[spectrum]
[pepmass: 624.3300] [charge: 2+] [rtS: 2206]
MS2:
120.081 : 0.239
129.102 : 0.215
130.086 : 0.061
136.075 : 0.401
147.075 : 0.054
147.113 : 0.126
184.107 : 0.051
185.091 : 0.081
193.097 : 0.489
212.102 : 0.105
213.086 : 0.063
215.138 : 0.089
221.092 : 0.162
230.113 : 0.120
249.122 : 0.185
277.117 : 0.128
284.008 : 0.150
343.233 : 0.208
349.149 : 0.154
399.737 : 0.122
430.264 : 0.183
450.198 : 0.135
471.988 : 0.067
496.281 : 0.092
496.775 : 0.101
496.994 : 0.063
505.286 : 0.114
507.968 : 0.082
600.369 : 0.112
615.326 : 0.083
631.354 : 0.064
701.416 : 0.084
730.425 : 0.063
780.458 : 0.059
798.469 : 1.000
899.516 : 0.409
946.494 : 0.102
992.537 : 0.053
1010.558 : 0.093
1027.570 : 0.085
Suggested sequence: GYQTPTGLSPVK (prob. 0.90)
Formula: C56H90N14O18
Error: -8.3 ppm
Intensity explained: 74%
Backbone bonds with an ion: 8 of 11
Source protein: Prostaglandin reductase 3 (PTGR3, Q8N4Q0)
Protein positions: 274-285
Protein's organism: Homo sapiens
Precursor neutral mass: 1246.645 Da
Fragment matches: y1-H2O (129.102); y1-NH3 (130.086); immonium Y (136.075); y1 (147.113); internal SP (185.091); a2 (193.097); internal QT-H2O (212.102); b2 (221.092); internal QT (230.113); y3 (343.233); b3 (349.149); y8++ (399.737); y4 (430.264); b4 (450.198); y10-H2O++ (505.286); y6 (600.369); precursor-H2O++ (615.326); y7 (701.416); y8-H2O (780.458); y8 (798.469); y9 (899.516); y10-NH3 (1010.558); y10 (1027.570)

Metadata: The sample analysed here came from Homo sapiens. Fragmentation | HCD.